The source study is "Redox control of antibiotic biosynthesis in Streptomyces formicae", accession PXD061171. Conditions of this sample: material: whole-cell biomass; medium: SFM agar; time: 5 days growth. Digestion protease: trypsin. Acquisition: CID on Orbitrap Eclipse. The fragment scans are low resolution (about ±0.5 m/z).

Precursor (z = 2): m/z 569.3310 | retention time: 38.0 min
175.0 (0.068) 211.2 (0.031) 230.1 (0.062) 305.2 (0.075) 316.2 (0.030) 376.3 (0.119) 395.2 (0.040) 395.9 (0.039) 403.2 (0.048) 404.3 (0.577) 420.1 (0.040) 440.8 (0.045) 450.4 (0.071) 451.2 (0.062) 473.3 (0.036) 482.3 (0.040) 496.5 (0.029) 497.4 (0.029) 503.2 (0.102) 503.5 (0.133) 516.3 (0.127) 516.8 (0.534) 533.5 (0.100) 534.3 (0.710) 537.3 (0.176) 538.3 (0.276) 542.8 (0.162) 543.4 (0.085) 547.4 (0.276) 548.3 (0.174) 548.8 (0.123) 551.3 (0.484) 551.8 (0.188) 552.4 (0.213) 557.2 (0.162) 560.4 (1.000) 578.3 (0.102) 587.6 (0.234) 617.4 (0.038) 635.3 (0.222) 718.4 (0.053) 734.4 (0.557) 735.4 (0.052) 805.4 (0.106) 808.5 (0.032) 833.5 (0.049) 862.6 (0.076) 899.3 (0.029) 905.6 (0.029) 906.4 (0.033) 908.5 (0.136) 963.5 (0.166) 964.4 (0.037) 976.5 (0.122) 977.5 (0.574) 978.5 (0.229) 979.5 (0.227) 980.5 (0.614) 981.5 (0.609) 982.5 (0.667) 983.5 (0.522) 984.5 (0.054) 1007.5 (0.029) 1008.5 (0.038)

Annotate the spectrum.
175.0	y1 +R
420.1	y4 +SGT
578.3	y6 +GT
635.3	y7 +G
734.4	y8 +V
404.3	b1 +(tmtpro)-V
503.5	b2 +V
617.4	b4 +GG
718.4	b5 +T
805.4	b6 +S
862.6	b7 +G
963.5	b8 +T
316.2	y3-NH3
403.2	y4-NH3
376.3	a1
735.4	y8 13C
964.4	b8 13C

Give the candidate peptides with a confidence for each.
- (tmtpro)-VVGGTSGTR [firm, 99%]